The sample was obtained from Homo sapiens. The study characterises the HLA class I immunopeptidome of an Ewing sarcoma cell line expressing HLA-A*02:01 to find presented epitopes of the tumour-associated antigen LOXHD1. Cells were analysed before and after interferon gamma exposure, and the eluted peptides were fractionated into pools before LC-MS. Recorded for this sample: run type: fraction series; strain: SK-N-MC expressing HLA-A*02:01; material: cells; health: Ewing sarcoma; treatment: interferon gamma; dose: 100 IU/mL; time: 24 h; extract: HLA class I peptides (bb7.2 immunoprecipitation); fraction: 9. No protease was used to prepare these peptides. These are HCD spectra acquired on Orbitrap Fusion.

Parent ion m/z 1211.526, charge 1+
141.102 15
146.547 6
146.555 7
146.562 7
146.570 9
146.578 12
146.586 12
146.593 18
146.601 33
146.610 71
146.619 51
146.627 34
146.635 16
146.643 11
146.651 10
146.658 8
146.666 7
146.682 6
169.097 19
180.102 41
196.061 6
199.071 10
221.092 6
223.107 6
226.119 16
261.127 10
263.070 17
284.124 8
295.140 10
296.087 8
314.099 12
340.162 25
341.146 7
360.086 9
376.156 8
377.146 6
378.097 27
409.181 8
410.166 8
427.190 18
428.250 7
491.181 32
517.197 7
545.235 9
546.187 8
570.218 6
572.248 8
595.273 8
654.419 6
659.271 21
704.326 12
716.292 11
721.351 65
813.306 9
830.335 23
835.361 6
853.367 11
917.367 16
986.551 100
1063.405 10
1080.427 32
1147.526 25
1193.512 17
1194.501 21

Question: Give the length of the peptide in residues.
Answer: 11 residues.

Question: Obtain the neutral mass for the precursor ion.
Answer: 1210.519 Da, from (m/z − 1.00728) × 1.

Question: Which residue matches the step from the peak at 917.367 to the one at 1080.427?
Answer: The spacing of 163.060 matches tyrosine (Y), whose residue mass is 163.063.

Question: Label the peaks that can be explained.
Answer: 721.351: y7, 261.127: b2 +IM[+15.9949], 376.156: b3 +D, 491.181: b4 +D, 659.271: b6 +PA, 716.292: b7 +G, 830.335: b8 +N, 917.367: b9 +S, 1080.427: b10 +Y, 704.326: y7-NH3, 570.218: b5-H2O, 595.273: b6-CH4SO, 813.306: b8-NH3, 853.367: b9-CH4SO, 1063.405: b10-NH3, 1147.526: precursor-CH4SO, 1193.512: precursor-H2O, 1194.501: precursor-NH3, 226.119: int(PAG), 284.124: int(DPA), 340.162: int(PAGN), 341.146: int(DPAG), 378.097: int(M[+15.9949]DD)

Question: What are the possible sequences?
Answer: IM[+15.9949]DDPAGNSYL - very high

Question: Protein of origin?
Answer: Zinc finger protein ZPR1 (ZPR1, O75312), residues 404 to 414.